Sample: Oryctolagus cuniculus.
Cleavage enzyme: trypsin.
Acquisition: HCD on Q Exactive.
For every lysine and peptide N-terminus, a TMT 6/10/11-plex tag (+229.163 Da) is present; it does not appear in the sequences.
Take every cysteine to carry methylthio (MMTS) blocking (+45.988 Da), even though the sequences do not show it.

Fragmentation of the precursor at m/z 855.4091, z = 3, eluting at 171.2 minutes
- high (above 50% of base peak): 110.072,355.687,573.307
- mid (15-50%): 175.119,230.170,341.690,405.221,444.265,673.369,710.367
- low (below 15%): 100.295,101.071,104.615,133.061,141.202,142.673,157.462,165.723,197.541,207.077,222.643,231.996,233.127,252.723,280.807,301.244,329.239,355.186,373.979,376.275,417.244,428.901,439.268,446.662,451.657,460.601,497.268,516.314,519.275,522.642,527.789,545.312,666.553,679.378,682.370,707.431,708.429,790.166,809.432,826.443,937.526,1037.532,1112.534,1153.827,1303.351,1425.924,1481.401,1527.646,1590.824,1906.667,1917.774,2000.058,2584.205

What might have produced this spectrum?
VDEHVIDQGDDGDNFYVIER
Confidence: 0.99

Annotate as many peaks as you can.
175.119 -> y1 | 417.244 -> y3 | 516.314 -> y4 | 679.378 -> y5 | 826.443 -> y6 | 1112.534 -> y9 | 329.239 -> b1 | 444.265 -> b2 | 573.307 -> b3 | 710.367 -> b4 | 355.687 -> b4²⁺ | 809.432 -> b5 | 405.221 -> b5²⁺ | 519.275 -> b7²⁺ | 301.244 -> a1 | 545.312 -> a3 | 682.370 -> a4 | 101.071 -> immonium Q | 110.072 -> immonium H | 230.170 -> cleaved tag

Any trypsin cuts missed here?
No missed cleavages.